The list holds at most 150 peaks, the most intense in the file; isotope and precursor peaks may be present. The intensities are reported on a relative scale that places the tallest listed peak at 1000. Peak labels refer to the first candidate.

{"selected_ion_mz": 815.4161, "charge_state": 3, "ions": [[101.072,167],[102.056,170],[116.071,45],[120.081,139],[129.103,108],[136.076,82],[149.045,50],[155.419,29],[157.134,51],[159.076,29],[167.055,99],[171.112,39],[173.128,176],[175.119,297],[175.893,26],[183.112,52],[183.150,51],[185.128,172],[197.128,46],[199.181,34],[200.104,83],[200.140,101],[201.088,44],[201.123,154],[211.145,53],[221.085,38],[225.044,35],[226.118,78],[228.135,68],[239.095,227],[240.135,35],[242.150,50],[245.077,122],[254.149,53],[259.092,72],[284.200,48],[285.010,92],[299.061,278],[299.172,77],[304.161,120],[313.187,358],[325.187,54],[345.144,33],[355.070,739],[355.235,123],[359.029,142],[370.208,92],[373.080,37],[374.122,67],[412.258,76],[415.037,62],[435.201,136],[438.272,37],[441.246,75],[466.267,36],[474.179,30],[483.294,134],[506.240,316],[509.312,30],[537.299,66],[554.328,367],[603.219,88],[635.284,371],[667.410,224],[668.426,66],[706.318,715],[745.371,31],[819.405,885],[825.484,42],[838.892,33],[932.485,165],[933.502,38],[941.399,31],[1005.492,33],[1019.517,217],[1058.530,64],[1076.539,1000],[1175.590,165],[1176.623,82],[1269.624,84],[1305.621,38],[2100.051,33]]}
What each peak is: immonium Q (101.072); immonium E (102.056); a2 (157.134); int SA (159.076); int VA (171.112); int IS-CO (173.128); y1 (175.119); int IS-H2O (183.112); b2 (185.128); int AQ (200.104); int QV-CO (200.140); int AE (201.088); int IS (201.123); int QV (228.135); int VAA (242.150); int DE (245.077); int EE (259.092); int AQV (299.172); y2 (304.161); b3 (313.187); y6-NH3++ (345.144); int VAAI (355.235); int AQVA (370.208); int DEE (374.122); b4 (412.258); y3 (435.201); b5-NH3 (466.267); b5 (483.294); y4 (506.240); b6-NH3 (537.299); b6 (554.328); y5 (635.284); b7 (667.410); y6 (706.318); y7 (819.405); b9 (825.484); y8 (932.485); y9 (1019.517); y10-H2O (1058.530); y10 (1076.539); b13 (1269.624)
Match: IAQVAAISAADEEVGSLIAEAMER
Probability: 99%
Calculated mass: 2443.2265 Da | Error: +0.0 ppm | Explained intensity: 69% | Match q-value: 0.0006 | Neutral mass: 2443.226 Da | Peptide ends: one end was not made by the enzyme | Order taken from the database: I1-A2, S8-A9, A10-E13

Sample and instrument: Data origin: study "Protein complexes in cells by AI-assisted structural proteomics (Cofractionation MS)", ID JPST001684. The biological source of the sample is Bacillus subtilis subsp. subtilis str. 168. Experimental condition: strain: 168. Proteins were subjected to digestion with trypsin. The instrument in this experiment was Q Exactive.